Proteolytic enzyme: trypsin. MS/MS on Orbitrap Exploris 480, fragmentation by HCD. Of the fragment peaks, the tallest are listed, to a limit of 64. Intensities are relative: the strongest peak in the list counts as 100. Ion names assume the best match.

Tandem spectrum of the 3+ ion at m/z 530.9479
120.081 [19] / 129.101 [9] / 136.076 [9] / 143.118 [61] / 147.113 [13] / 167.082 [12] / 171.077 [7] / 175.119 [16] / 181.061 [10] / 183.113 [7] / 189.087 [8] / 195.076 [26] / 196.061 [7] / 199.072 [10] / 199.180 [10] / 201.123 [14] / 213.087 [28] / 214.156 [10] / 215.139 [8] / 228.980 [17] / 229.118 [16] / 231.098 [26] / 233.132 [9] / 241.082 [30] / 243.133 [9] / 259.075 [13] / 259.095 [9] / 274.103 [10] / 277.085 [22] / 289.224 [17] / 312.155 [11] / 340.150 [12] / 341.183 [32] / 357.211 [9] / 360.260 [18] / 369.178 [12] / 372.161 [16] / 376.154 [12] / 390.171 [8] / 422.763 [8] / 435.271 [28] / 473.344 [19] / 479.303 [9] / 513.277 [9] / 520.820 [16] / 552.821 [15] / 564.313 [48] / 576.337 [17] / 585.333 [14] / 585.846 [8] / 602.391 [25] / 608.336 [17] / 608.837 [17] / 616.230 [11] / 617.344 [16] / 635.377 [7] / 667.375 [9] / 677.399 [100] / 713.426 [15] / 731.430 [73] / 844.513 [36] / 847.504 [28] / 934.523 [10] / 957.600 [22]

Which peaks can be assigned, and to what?
y6 = 731.43, y7 = 844.51, b2-H2O = 241.08, a2 = 231.10, y5 = 602.39, y8 = 957.60, y4 = 473.34, y3 = 360.26, y10-NH3(2+) = 608.84, y2 = 289.22, y10-H2O(2+) = 608.34, y10(2+) = 617.34, int EM(+15.99)L-H2O = 372.16, y9-CH4SO(2+) = 520.82, y9(2+) = 552.82, y6-H2O = 713.43, y1 = 147.11, int VEM(+15.99) = 376.15, b3-H2O = 340.15, b5-H2O = 616.23, y6-H2O(2+) = 357.21, y1-H2O = 129.10, b2 = 259.10, y8(2+) = 479.30, int EM(+15.99)L = 390.17, y7(2+) = 422.76

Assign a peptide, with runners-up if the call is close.
EEVEM(+15.99)LIEELAK(+14.02)K, 0.90

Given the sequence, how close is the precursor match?
A theoretical m/z of 530.9480 puts the error at -0.2 ppm.

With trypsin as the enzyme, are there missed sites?
No, none.